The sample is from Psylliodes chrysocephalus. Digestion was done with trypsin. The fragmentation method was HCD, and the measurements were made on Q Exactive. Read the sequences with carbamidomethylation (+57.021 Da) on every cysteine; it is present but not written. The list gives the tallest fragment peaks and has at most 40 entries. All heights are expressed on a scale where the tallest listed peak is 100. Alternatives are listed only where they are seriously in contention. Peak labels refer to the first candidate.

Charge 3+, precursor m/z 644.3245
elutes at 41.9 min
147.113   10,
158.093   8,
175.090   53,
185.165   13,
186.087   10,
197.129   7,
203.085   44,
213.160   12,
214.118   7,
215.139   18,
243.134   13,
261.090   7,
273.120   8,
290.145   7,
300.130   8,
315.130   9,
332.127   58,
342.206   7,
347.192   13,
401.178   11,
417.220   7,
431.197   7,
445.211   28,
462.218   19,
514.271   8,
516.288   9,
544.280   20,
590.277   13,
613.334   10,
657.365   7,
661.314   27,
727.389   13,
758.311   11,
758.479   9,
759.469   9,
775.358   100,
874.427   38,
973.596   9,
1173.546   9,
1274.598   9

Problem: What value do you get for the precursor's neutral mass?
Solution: Applying (m/z − 1.00728) × 3 yields 1929.952 Da.

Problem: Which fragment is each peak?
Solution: 147.113 y1 +K | 347.192 y3 +AE | 462.218 y4 +D | 590.277 y5 +Q | 661.314 y6 +A | 775.358 y7 +N | 874.427 y8 +V | 1173.546 y11 +GNQ | 1274.598 y12 +T | 203.085 b2 +AM | 332.127 b3 +E | 445.211 b4 +I | 544.280 b5 +V | 657.365 b6 +L | 175.090 a2 | 516.288 a5 | 158.093 internal NA-28 | 185.165 internal IV-28 | 186.087 internal NA | 197.129 internal LT-18 | 213.160 internal IV | 214.118 internal VN | 215.139 internal LT | 243.134 internal EI | 261.090 internal ME | 273.120 internal TGN | 300.130 internal GNQ | 315.130 internal AQD | 401.178 internal TGNQ

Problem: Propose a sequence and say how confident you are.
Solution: AMEIVLTGNQVNAQDAEK (confident)

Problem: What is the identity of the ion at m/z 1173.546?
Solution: m/z 1173.546 represents y11, namely the last 11 residues (GNQVNAQDAEK), charge 1+.

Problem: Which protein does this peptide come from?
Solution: Probable enoyl-CoA hydratase, mitochondrial (PSYICH_LOCUS2354, A0A9P0G7N4), residues 195 to 212.

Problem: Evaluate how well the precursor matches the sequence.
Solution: The error is +2.6 ppm relative to the theoretical m/z of 644.3228.